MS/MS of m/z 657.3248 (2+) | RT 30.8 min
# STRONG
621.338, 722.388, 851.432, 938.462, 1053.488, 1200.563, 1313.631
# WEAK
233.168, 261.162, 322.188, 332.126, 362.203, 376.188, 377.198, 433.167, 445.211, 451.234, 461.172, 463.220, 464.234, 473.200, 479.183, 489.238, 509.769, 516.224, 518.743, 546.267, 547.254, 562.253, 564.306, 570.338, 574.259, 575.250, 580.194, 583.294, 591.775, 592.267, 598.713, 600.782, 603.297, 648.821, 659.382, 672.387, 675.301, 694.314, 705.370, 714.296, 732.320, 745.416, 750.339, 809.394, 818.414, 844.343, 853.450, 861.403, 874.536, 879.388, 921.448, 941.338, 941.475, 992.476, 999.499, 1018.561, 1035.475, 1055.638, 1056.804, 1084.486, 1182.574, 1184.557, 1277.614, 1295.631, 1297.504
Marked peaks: 1053.488 y9 | 722.388 y6 | 938.462 y8 | 621.338 y5 | 851.432 y7 | 1200.563 y10 | 1035.475 y9-H2O | 600.782 y10²⁺ | 592.267 b5 | 376.188 b3 | 574.259 b5-H2O | 233.168 a2 | 591.775 y10-H2O²⁺ | 451.234 y3 | 261.162 b2 | 675.301 b6-H2O | 322.188 y2 | 463.220 b4 | 518.743 y9-NH3²⁺ | 479.183 int(FDSE) | 750.339 b7 | 648.821 parent-NH3²⁺ | 445.211 b4-H2O | 921.448 y8-NH3 | 732.320 b7-H2O | 992.476 b9 | 705.370 y6-NH3
Potential peptides:
1) LFDSETGLEFR (prob. 0.99)
Elemental formula: C59H88N14O20
Calculated monoisotopic mass: 1312.6299 Da
Cleavages seen: 9 of 10
Residues the ladder does not order: F10-R11

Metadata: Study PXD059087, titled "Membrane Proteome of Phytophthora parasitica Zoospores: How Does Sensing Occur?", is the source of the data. The sample analysed here came from Phytophthora nicotianae. Sample details: material: zoospore flagella membrane fraction; time: zoospore stage; medium: V8 liquid medium, then 2% water agar for 7 days, zoospores released in water; extract: membrane-enriched (Mem-PER), SDS-PAGE gel band in-gel tryptic digest. The enzyme used for digestion was trypsin. Recorded on timsTOF Pro.